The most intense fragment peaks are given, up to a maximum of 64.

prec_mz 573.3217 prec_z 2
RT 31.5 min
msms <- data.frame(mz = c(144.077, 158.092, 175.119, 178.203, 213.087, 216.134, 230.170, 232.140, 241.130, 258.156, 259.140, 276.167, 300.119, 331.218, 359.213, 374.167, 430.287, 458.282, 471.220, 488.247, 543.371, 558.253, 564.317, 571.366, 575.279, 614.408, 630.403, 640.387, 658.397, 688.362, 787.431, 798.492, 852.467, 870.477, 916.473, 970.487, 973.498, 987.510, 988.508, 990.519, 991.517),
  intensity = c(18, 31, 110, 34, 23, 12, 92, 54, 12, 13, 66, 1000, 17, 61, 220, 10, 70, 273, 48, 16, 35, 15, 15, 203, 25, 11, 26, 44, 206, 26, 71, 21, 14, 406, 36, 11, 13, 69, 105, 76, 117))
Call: (tmt)-EVISPDTR
ID confidence: 99%
Modified residues: a TMT 6/10/11-plex tag on the N-terminus | Calculated mass: 1144.6291 Da | Backbone bonds with an ion: 6 of 7 | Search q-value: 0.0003 | Protein match: NADH-cytochrome b5 reductase 3 (Cyb5r3, Q9DCN2) | Neutral mass: 1144.629 Da
Peak assignments: 158.092 = y1-NH3, 175.119 = y1, 213.087 = internal-PD, 230.170 = intact tag, 258.156 = y2-H2O, 259.140 = y2-NH3, 276.167 = y2, 300.119 = internal-SPD, 331.218 = a1, 359.213 = b1, 374.167 = y3-NH3, 430.287 = a2, 458.282 = b2, 471.220 = y4-NH3, 488.247 = y4, 543.371 = a3, 558.253 = y5-NH3, 564.317 = p-H2O^2, 571.366 = b3, 575.279 = y5, 630.403 = a4, 640.387 = b4-H2O, 658.397 = b4, 688.362 = y6, 787.431 = y7, 852.467 = b6-H2O, 870.477 = b6

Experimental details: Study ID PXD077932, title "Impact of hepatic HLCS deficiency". This one is from Mus musculus. The sample: run type: fraction series; material: liver; genotype: Hlcs floxed; time: 24 h fasted; tmt mix: eGFP-injected control and iCre-injected Hlcs liver knockout; fraction: 10. The sample was digested using trypsin. Mass spectrometer: Orbitrap Fusion Lumos. Fragmentation method: HCD.